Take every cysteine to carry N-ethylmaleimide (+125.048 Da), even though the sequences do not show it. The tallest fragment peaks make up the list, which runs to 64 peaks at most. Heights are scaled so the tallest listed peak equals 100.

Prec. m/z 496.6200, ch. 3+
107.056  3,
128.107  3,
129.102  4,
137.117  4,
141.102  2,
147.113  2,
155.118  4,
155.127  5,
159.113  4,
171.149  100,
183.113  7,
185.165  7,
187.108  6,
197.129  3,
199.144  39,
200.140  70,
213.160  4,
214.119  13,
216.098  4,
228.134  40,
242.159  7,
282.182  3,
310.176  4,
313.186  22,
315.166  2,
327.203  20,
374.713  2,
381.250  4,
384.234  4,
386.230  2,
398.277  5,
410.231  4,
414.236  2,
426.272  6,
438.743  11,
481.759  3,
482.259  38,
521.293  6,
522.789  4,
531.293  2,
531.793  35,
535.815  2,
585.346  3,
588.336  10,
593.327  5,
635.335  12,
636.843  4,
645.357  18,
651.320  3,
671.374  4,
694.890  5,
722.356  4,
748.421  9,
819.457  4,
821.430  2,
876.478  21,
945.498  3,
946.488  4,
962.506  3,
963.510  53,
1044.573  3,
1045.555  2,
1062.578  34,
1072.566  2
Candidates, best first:
  VVNIVSGALNHAASK[Label:13C(6)15N(2)], probability 0.99
PTMs: a heavy SILAC label on K15 | Precursor error: +2.3 ppm | Explained intensity: 90% | Bond coverage: 14 of 14 | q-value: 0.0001 | Protein: serine--tRNA ligase (SerRS, Q9VQL1) | Species: Drosophila melanogaster
Fragment annotation:
107.056  3 (unknown),
128.107  3 (unknown),
129.102  4 (unknown),
137.117  4 (y1-H2O),
141.102  2 (unknown),
147.113  2 (unknown),
155.118  4 (unknown),
155.127  5 (y1),
159.113  4 (VS-CO internal),
171.149  100 (a2),
183.113  7 (unknown),
185.165  7 (IV-CO internal),
187.108  6 (VS internal),
197.129  3 (unknown),
199.144  39 (b2),
200.140  70 (NI-CO internal),
213.160  4 (IV internal),
214.119  13 (VN internal),
216.098  4 (SGA internal),
228.134  40 (NI internal),
242.159  7 (y2),
282.182  3 (unknown),
310.176  4 (unknown),
313.186  22 (b3),
315.166  2 (VSGA internal),
327.203  20 (VNI internal),
374.713  2 (y7++),
381.250  4 (unknown),
384.234  4 (y4),
386.230  2 (unknown),
398.277  5 (a4),
410.231  4 (y8++),
414.236  2 (NIVS internal),
426.272  6 (b4),
438.743  11 (y9++),
481.759  3 (unknown),
482.259  38 (y10++),
521.293  6 (y5),
522.789  4 (y11-H2O++),
531.293  2 (unknown),
531.793  35 (y11++),
535.815  2 (unknown),
585.346  3 (unknown),
588.336  10 (b12++),
593.327  5 (unknown),
635.335  12 (y6),
636.843  4 (y13-NH3++),
645.357  18 (y13++),
651.320  3 (unknown),
671.374  4 (unknown),
694.890  5 (y14++),
722.356  4 (unknown),
748.421  9 (y7),
819.457  4 (y8),
821.430  2 (unknown),
876.478  21 (y9),
945.498  3 (y10-H2O),
946.488  4 (y10-NH3),
962.506  3 (unknown),
963.510  53 (y10),
1044.573  3 (y11-H2O),
1045.555  2 (y11-NH3),
1062.578  34 (y11),
1072.566  2 (unknown)

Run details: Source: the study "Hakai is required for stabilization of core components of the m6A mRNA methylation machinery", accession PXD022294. Species sampled: Drosophila melanogaster. Sample conditions: strain: S2R+; material: cells; silac mix: Hakai knockdown (heavy) vs lacZ control knockdown (light), forward. Protease for the digest: trypsin. Acquisition details: instrument Q Exactive Plus, fragmentation HCD.